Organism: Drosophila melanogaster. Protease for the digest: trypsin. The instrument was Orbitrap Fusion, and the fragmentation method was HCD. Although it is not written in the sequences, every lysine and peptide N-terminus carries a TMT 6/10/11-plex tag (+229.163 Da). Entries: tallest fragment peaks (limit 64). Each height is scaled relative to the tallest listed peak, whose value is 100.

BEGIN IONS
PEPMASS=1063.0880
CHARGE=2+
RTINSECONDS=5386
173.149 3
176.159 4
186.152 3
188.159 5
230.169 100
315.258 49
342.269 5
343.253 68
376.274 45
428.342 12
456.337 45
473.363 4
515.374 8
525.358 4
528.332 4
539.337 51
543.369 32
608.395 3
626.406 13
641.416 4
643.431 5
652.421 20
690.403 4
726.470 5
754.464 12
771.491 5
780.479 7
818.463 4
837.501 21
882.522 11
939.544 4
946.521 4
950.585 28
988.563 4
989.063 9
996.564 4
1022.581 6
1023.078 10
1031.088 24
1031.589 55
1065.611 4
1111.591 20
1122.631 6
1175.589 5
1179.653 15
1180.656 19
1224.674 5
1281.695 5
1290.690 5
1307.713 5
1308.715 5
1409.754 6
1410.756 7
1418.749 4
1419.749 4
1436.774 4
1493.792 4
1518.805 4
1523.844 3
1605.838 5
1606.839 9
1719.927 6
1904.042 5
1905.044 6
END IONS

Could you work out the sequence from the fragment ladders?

With a charge of 2+, the precursor at m/z 1063.0880 amounts to 2124.161 Da as a neutral molecule.

The y series goes from the C-terminus, and its starting value is water plus a proton (19.018):
y1 376.274: +357.256 = K(+229.16)
y2 539.337: +163.063 = Y
y3 652.421: +113.084 = L/I
y4 780.479: +128.058 = Q
y5 837.501: +57.022 = G
y6 950.585: +113.084 = L/I
y7 1065.611: +115.026 = D
y8 1122.631: +57.020 = G
y9 1179.653: +57.022 = G
y10 1307.713: +128.060 = Q
What remains between the final y ion and the whole peptide (MH+)? 817.46 = a stretch that the mass alone does not identify

The b-ion series, read from the N-terminus, with a start of 1.007 (one proton):
b1 343.253: +342.246 = L/I with the terminal +229.16
b2 456.337: +113.084 = L/I
b3 543.369: +87.032 = S
b4 690.403: +147.034 = M(+15.99)
b5 818.463: +128.060 = Q
b6 946.521: +128.058 = Q
b ion 1175.589: +229.068 = maybe D + N; order not shown

IISM(ox)QQGGDLGQIYK, calculated mass 2124.165 Da, is the peptide that was matched. Telling L from I takes more than these masses.

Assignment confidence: confident
Assignments: 230.169: cleaved tag, 343.253: b1, 1031.589: parent-CH4SO++ M+1, 539.337: y2, 315.258: a1, 456.337: b2, 376.274: y1, 543.369: b3, 950.585: y6, 1031.088: parent-CH4SO++, 837.501: y5, 652.421: y3, 1111.591: b9-CH4SO, 1180.656: y9 M+1, 1179.653: y9, 626.406: b4-CH4SO, 754.464: b5-CH4SO, 428.342: a2, 882.522: b6-CH4SO, 1606.839: y13-CH4SO M+1, 515.374: a3, 1410.756: b12-CH4SO M+1, 780.479: y4, 1122.631: y8, 1409.754: b12-CH4SO, 1290.690: y10-NH3, 1605.838: y13-CH4SO, 1224.674: b10-CH4SO, 1175.589: b9, 1281.695: b11-CH4SO, 1308.715: y10 M+1, 1307.713: y10, 1065.611: y7, 996.564: b8-CH4SO, 818.463: b5, 1419.749: y11-NH3 M+1, 1518.805: y12-CH4SO, 939.544: b7-CH4SO, 690.403: b4, 525.358: b3-H2O, 1418.749: y11-NH3, 946.521: b6